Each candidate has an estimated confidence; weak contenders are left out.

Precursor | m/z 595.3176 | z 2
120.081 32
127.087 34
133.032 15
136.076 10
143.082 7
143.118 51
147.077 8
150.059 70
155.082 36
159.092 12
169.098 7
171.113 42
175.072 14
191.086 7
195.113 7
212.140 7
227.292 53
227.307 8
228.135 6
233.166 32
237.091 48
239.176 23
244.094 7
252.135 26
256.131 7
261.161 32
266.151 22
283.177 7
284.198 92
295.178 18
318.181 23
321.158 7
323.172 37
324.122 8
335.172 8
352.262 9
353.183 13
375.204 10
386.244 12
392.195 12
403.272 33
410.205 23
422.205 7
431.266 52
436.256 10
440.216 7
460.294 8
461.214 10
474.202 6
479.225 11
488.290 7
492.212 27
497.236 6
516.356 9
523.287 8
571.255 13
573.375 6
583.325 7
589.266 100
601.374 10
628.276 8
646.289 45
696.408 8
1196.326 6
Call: GIIFLGPPASSM, probability 0.99
Modifications: none; Elemental formula: C55H88N12O15S; Intensity explained: 73%; Bonds covered: 9 of 11; Neutral mass: 1188.621 Da; Cleavage: one end was not made by the enzyme; Residues whose order the peaks leave open: G1-I2, P8-A9
Ions assigned: 150.06 (y1) | 237.09 (y2) | 324.12 (y3) | 492.21 (y5) | 589.27 (y6) | 646.29 (y7) | 171.11 (b2) | 284.20 (b3) | 431.27 (b4) | 601.37 (b6) | 474.20 (y5-H2O) | 571.26 (y6-H2O) | 628.28 (y7-H2O) | 143.12 (a2) | 403.27 (a4) | 573.38 (a6) | 127.09 (internal GP-CO) | 147.08 (internal SS-CO) | 155.08 (internal GP) | 169.10 (internal PA) | 175.07 (internal SS) | 195.11 (internal PP) | 233.17 (internal IF-CO) | 252.14 (internal GPP) | 256.13 (internal PAS) | 261.16 (internal IF) | 266.15 (internal PPA) | 318.18 (internal FLG) | 323.17 (internal GPPA) | 353.18 (internal PPAS) | 440.22 (internal PPASS) | 120.08 (imm F)

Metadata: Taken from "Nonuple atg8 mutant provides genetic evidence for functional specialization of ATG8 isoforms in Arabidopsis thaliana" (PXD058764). Taxon: Arabidopsis thaliana. The sample: strain: Col-0; material: seedlings, 7-day-old; extract: streptavidin pull-down of biotinylated proteins, on-bead trypsin digest. Proteolysis was carried out with trypsin. The instrument was Orbitrap Exploris 480, and the fragmentation method was HCD.